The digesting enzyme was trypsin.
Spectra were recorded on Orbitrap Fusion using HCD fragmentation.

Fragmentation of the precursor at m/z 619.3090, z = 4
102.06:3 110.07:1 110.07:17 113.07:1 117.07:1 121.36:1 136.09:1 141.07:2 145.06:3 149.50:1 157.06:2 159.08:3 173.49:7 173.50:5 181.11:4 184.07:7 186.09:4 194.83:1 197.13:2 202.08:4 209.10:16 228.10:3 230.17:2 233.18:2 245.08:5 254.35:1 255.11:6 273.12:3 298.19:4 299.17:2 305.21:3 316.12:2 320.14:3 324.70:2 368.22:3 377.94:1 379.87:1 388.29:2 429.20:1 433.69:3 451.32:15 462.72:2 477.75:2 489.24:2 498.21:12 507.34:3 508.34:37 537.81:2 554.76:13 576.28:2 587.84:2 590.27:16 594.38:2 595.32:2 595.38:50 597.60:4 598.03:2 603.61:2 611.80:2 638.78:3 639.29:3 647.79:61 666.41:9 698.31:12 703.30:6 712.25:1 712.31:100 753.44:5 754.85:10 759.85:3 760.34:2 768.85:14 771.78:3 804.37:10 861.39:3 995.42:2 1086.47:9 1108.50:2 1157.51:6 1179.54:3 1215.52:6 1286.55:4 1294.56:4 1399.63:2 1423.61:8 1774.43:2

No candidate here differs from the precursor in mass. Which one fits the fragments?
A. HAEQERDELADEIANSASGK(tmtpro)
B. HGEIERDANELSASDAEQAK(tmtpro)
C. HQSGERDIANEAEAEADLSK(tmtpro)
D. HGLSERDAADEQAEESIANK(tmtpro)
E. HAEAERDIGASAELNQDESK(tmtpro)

Which one? A, HAEQERDELADEIANSASGK(tmtpro). The b and y ions that match come to 22 for A, 1 for B, 4 for C, 1 for D and 2 for E.

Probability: 0.99
Peak annotations:
102.06	E immonium
110.07	H immonium
117.07	int SG-CO
141.07	int SA-H2O
145.06	int SG
159.08	int SA
181.11	a2
184.07	int NS-H2O
186.09	int AN
202.08	int NS
209.10	b2
245.08	int DE
255.11	int ANS-H2O
273.12	int ANS
298.19	y3²⁺
299.17	int IAN
305.21	intact tag
316.12	int ADE
320.14	b3-H2O
324.70	y4-H2O²⁺
368.22	y5-H2O²⁺
433.69	b7²⁺
451.32	y1
498.21	b8²⁺
508.34	y2
554.76	b9²⁺
590.27	b10²⁺
595.38	y3
603.61	b16³⁺
638.78	b11-H2O²⁺
639.29	b11-H2O²⁺+i
647.79	b11²⁺
666.41	y4
703.30	b12-H2O²⁺
712.31	b12²⁺
753.44	y5
759.85	b13-H2O²⁺
760.34	b13-NH3²⁺
768.85	b13²⁺
804.37	b14²⁺
861.39	b15²⁺
995.42	b8
1108.50	b9
1179.54	b10
1294.56	b11
1423.61	b12